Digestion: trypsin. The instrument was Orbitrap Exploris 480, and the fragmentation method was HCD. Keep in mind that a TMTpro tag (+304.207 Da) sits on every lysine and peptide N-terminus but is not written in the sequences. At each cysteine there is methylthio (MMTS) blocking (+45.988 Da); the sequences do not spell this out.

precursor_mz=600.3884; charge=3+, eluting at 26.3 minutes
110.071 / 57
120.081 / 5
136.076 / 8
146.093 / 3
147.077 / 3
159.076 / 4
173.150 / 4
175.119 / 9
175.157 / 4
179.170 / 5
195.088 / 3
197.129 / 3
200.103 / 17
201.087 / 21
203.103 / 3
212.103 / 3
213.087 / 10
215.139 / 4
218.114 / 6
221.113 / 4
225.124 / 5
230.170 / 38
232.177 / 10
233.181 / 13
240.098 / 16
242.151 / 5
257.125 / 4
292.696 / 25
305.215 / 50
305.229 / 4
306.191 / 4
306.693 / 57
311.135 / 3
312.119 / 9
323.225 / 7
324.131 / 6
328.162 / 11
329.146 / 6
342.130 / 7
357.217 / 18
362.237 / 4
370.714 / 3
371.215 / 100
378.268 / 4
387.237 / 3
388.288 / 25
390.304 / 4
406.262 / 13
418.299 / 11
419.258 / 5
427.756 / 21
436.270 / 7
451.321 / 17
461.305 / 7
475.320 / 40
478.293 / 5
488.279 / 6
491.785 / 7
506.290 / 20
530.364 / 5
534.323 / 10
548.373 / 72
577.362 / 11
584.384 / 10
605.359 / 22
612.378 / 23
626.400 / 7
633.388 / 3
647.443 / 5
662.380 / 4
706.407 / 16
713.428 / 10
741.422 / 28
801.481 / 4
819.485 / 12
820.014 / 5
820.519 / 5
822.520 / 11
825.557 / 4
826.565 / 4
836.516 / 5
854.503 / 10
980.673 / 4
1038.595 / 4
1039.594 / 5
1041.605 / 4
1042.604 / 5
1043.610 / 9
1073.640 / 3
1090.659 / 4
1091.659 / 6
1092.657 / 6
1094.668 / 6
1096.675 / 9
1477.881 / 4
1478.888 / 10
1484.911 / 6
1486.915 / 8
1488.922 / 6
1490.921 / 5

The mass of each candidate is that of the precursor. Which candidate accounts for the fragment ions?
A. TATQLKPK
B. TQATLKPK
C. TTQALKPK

B; TQATLKPK. Counting the matched b and y ions gives 7 for A, 9 for B and 7 for C.

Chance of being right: 0.99
Assigned peaks:
- 451.32: y1
- 548.37: y2
- 980.67: y3
- 406.26: b1
- 534.32: b2
- 605.36: b3
- 706.41: b4
- 819.49: b5
- 626.40: b6²⁺
- 530.36: y2-H2O
- 801.48: b5-H2O
- 378.27: a1
- 577.36: a3
- 305.22: whole tag